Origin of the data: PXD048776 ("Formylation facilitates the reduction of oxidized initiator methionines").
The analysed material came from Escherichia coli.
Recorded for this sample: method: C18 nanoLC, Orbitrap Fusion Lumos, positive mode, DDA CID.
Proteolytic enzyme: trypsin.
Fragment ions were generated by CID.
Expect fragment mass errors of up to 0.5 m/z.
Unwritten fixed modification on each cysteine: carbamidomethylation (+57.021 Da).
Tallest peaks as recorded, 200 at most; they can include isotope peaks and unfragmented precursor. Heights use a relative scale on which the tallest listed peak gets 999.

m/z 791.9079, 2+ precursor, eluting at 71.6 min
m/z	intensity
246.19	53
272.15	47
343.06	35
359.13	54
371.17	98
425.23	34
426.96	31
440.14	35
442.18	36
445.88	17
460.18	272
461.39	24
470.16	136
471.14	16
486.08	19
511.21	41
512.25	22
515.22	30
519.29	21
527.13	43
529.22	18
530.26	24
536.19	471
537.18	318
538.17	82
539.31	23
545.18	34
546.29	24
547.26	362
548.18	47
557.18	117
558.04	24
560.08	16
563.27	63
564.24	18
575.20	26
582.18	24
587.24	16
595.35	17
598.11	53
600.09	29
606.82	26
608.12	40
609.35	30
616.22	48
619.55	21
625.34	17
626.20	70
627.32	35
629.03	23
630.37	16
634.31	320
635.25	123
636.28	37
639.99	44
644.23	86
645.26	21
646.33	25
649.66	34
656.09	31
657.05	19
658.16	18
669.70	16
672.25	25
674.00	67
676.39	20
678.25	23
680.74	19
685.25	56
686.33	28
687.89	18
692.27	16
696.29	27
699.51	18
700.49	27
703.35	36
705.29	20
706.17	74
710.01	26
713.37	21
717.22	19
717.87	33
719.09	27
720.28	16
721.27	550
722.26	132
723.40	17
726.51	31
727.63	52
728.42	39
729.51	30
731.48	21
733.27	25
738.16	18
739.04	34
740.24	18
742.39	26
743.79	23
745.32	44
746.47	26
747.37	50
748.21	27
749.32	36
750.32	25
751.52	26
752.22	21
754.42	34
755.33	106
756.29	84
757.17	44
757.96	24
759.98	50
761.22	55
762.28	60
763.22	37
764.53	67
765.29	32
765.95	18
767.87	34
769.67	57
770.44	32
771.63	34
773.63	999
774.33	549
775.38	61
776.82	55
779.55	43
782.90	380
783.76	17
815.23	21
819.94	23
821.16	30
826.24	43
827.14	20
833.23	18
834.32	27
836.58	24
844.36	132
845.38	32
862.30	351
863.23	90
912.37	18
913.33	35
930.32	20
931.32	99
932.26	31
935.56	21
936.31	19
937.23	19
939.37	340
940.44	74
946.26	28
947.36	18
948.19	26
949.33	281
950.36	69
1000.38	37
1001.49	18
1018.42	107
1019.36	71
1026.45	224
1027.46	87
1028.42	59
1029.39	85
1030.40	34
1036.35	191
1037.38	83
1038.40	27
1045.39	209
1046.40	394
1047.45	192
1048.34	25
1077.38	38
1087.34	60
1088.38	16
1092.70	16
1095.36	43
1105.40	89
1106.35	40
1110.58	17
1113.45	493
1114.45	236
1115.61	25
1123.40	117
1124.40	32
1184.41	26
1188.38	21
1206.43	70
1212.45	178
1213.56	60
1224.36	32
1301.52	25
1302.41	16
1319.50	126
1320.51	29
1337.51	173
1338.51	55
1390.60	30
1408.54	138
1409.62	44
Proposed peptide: GVDVVSSFASSSTLAR (prob. 99%)
Formula: C67H111N19O25
Calculated monoisotopic mass: 1581.7999 Da
Mass error: +0.9 ppm
Explained intensity: 48%
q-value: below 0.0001
Protein match: Molybdate-binding protein ModA (modA, P37329)
Location: 53-68
Measured neutral mass: 1581.801 Da
Marked peaks: y3+ 359.13, y4+ 460.18, y5+ 547.26, y6+ 634.31, y7+ 721.27, y9+ 939.37, y10+ 1026.45, y11+ 1113.45, y12+ 1212.45, b4+ 371.17, b5+ 470.16, b6+ 557.18, b7+ 644.23, b9+ 862.30, b10+ 949.33, b11+ 1036.35, b12+ 1123.40, b14+ 1337.51, b15+ 1408.54, b7-H2O+ 626.20, b9-H2O+ 844.36, b10-H2O+ 931.32, b11-H2O+ 1018.42, b12-H2O+ 1105.40, b13-H2O+ 1206.43, b14-H2O+ 1319.50, b15-H2O+ 1390.60, a4+ 343.06, prec-H2O++ 782.90, b5+ isotope 471.14, y5+ isotope 548.18, b6+ isotope 558.04, b7-H2O+ isotope 627.32, y6+ isotope 635.25, b7+ isotope 645.26, y7+ isotope 722.26, b9-H2O+ isotope 845.38, b9+ isotope 863.23, b10-H2O+ isotope 932.26, y9+ isotope 940.44, b10+ isotope 950.36, b11-H2O+ isotope 1019.36, y10+ isotope 1027.46, b11+ isotope 1037.38, b12-H2O+ isotope 1106.35, y11+ isotope 1114.45, b12+ isotope 1124.40, y12+ isotope 1213.56, b14-H2O+ isotope 1320.51, b14+ isotope 1338.51